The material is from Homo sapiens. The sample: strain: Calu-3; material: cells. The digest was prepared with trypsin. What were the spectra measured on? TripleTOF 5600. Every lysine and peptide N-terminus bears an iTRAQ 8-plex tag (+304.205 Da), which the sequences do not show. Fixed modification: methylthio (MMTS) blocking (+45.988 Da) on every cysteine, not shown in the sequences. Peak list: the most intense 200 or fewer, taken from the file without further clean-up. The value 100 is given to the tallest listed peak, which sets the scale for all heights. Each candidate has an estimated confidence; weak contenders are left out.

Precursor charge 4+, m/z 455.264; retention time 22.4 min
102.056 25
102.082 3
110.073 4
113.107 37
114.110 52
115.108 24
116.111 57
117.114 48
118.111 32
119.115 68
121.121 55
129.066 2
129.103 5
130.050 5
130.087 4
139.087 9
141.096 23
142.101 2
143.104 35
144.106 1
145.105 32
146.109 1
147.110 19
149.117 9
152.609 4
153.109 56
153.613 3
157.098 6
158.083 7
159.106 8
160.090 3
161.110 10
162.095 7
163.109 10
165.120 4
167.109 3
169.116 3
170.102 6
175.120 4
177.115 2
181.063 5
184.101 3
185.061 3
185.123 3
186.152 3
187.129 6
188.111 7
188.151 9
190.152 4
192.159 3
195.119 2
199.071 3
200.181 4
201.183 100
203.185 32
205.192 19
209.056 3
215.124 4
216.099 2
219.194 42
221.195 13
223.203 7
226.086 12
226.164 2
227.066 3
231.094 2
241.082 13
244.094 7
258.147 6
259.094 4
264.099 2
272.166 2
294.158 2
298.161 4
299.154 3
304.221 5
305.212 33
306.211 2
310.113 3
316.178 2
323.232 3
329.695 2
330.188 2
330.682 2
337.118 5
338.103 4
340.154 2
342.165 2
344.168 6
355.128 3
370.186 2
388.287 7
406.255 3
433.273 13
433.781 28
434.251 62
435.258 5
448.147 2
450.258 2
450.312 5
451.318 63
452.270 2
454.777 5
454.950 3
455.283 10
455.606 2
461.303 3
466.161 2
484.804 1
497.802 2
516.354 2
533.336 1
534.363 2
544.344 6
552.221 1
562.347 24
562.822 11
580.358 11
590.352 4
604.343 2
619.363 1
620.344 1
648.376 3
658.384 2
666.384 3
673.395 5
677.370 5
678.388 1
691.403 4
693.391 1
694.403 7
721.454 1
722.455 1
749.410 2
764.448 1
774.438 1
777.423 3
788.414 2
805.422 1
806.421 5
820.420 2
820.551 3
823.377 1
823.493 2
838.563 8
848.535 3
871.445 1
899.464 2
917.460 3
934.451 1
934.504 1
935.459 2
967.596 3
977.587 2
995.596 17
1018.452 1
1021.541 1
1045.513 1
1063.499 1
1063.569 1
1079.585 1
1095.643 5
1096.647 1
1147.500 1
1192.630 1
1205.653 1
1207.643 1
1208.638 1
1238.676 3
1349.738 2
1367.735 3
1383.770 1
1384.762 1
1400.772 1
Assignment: EKEENEK
How sure: 99%
Monoisotopic mass: 1817.0299 Da
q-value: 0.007
Annotation: 102.056 immonium E, 113.107 tag reporter, 114.110 tag reporter, 115.108 tag reporter, 116.111 tag reporter, 117.114 tag reporter, 118.111 tag reporter, 119.115 tag reporter, 121.121 tag reporter, 226.164 y1(2+), 305.212 cleaved tag, 406.255 a1, 433.781 b2(2+), 434.251 b1, 435.258 b1 13C, 451.318 y1, 562.347 y2-H2O, 562.822 b4(2+), 580.358 y2, 677.370 y3-NH3, 694.403 y3, 806.421 y4-NH3, 838.563 a2, 848.535 b2-H2O, 935.459 y5-NH3, 967.596 a3, 977.587 b3-H2O, 995.596 b3, 1238.676 b5, 1367.735 b6